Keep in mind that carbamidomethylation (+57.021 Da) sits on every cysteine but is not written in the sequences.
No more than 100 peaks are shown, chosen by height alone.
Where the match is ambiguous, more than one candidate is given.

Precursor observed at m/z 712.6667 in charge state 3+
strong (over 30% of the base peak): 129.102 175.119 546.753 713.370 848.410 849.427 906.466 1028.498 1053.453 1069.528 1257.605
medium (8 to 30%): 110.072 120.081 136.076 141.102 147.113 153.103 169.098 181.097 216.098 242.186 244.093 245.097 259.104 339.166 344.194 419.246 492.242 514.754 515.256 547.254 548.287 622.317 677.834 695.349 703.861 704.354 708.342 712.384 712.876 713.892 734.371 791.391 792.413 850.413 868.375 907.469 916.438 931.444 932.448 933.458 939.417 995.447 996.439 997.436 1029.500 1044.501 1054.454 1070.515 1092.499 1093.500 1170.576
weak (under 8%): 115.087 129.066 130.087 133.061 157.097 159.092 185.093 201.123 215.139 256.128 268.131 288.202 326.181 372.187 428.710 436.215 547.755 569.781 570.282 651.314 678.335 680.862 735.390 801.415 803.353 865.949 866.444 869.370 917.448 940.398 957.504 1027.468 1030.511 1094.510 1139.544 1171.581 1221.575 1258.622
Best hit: LKNTSEQDQPM[Oxidation]GGWEMIR 0.99
Modified residues: oxidation on M11; Monoisotopic mass: 2134.9776 Da; Matched intensity: 31%; Backbone bonds with an ion: 12 of 17; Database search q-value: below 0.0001; Protein match: Lamin-B1 (LMNB1, P20700); Organism: Homo sapiens
Interpreted peaks:
| m/z | ion |
|---|---|
| 848.410 | y(7) |
| 546.753 | y(9) 2+ |
| 1028.498 | y(9)-CH4SO |
| 175.119 | y(1) |
| 1092.499 | y(9) |
| 931.444 | y(8)-CH4SO |
| 547.254 | y(9) 2+ isotope |
| 1029.500 | y(9)-CH4SO isotope |
| 514.754 | y(9)-CH4SO 2+ |
| 995.447 | y(8) |
| 1044.501 | b(9) |
| 548.287 | y(4) |
| 791.391 | y(6) |
| 1093.500 | y(9) isotope |
| 242.186 | b(2) |
| 734.371 | y(5) |
| 916.438 | b(8) |
| 344.194 | int KNT |
| 933.458 | y(8)-CH4SO 2nd isotope |
| 932.448 | y(8)-CH4SO isotope |
| 515.256 | y(9)-CH4SO 2+ isotope |
| 419.246 | y(3) |
| 288.202 | y(2) |
| 1030.511 | y(9)-CH4SO 2nd isotope |
| 159.092 | immonium W |
| 801.415 | b(7) |
| 1094.510 | y(9) 2nd isotope |
| 547.755 | y(9) 2+ 2nd isotope |
| 1027.468 | b(9)-NH3 |
| 917.448 | b(8) isotope |
| 326.181 | int KNT-H2O |

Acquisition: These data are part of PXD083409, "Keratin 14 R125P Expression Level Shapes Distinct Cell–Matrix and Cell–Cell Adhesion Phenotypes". organism=Homo sapiens. Sample conditions: material: integrin adhesion complexes from keratinocytes; time: 72 h culture; extract: DTBP-crosslinked integrin adhesion complex isolation, in-gel trypsin digestion. The peptides result from digestion with trypsin. Tandem mass spectra were obtained on Q Exactive HF.